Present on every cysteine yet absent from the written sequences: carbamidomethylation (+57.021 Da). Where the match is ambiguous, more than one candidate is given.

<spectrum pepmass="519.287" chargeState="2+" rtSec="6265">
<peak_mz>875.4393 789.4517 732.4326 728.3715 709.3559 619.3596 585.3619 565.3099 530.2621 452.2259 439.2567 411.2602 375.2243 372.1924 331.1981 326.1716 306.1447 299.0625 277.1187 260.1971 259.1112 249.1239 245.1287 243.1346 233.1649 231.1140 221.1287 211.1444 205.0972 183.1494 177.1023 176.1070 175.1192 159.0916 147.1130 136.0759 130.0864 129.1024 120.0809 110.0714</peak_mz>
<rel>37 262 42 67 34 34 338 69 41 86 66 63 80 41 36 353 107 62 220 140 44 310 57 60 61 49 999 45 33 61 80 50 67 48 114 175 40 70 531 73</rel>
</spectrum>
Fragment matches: y1 147.1130 | y2 260.1971 | y3 375.2243 | y5 585.3619 | y6 732.4326 | y7 789.4517 | b2 249.1239 | b3 306.1447 | y1-H2O 129.1024 | y1-NH3 130.0864 | b2-H2O 231.1140 | a2 221.1287 | int. FG-CO 177.1023 | int. PL-CO 183.1494 | int. FG 205.0972 | int. PL 211.1444 | int. FP 245.1287 | int. PLD 326.1716 | int. PLDI 439.2567 | imm F 120.0809
Ranking:
1. TFGFPLDIK | 99%
Calculated mass: 1036.5593 Da
Explained intensity: 73%
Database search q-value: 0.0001
From protein: Trafficking protein particle complex subunit (101737953, A0A8R1WHS5)
Residues: 31-39
Observed mass: 1036.559 Da
Residues whose order the peaks leave open: T1-F2, P5-L6
Likely interfering peptide: LDNQVLFYIYNR (3+), giving y1 175.1192 | y3 452.2259 | y4 565.3099 | y5 728.3715 | y6 875.4393

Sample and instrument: Source organism: Bombyx mori. Conditions of this sample: material: whole animal; time: egg, freshly laid (white); stage: egg. Enzymatic digestion was performed using trypsin. Recorded with HCD fragmentation (instrument: Orbitrap Exploris 480).